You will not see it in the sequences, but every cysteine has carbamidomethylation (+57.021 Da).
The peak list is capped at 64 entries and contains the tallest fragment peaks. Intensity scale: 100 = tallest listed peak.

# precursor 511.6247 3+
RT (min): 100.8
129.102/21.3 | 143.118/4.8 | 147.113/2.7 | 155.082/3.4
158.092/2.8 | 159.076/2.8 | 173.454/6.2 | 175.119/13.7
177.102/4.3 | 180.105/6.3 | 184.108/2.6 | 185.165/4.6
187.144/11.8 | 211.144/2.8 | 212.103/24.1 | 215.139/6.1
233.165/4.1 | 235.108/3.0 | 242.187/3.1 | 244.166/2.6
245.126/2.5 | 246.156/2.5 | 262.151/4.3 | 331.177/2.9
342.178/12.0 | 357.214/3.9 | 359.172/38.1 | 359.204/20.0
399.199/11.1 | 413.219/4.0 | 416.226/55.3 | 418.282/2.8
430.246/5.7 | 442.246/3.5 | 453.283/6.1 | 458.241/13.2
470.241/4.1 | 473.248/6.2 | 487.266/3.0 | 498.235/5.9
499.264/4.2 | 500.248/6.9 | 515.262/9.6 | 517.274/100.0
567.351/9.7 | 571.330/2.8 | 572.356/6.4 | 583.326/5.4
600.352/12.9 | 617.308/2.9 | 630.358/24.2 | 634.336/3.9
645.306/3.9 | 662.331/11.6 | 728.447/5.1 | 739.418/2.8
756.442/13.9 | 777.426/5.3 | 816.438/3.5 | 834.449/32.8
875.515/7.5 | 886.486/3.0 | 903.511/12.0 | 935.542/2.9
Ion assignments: 175.119 [y1]; 262.151 [y2]; 359.204 [y3]; 180.105 [y3²⁺]; 416.226 [y4]; 517.274 [y5]; 630.358 [y6]; 777.426 [y7]; 834.449 [y8]; 242.187 [b2]; 453.283 [b4]; 600.352 [b5]; 756.442 [b7]; 903.511 [b8]; 158.092 [y1-NH3]; 245.126 [y2-NH3]; 342.178 [y3-NH3]; 399.199 [y4-NH3]; 499.264 [y5-H2O]; 500.248 [y5-NH3]; 816.438 [y8-H2O]; 583.326 [b5-NH3]; 739.418 [b7-NH3]; 886.486 [b8-NH3]; 572.356 [a5]; 728.447 [a7]; 875.515 [a8]; 155.082 [GP internal]; 159.076 [TG internal]; 184.108 [PN-CO internal]; 187.144 [IT-CO internal]; 211.144 [IP internal]; 212.103 [PN internal]; 215.139 [IT internal]; 359.172 [PNF internal]; 458.241 [PNFV internal]; 515.262 [PNFVG internal]; 662.331 [PNFVGF internal]
Assignment: KIPNFVGFITGPSR
ID confidence: 0.99
Modified residues: none; Elemental formula: C72H113N19O18; Monoisotopic mass: 1531.8511 Da; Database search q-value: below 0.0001; Protein match: LUD domain-containing protein (HMPREF0397_1652, D5REL7); Position in protein: 144-157; Protein's organism: Fusobacterium nucleatum; Observed mass: 1531.852 Da; Residues the ladder does not order: K1-I2, P3-N4

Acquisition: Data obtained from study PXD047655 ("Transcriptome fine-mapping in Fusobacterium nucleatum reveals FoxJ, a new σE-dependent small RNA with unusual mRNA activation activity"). Taxonomy: Fusobacterium nucleatum subsp. nucleatum ATCC 23726. Conditions of this sample: strain: ATCC 23726; material: cells; genome: NZ_CP028109.1. Digestion of the proteins employed trypsin. Spectra were acquired by HCD fragmentation; the instrument was Orbitrap Fusion.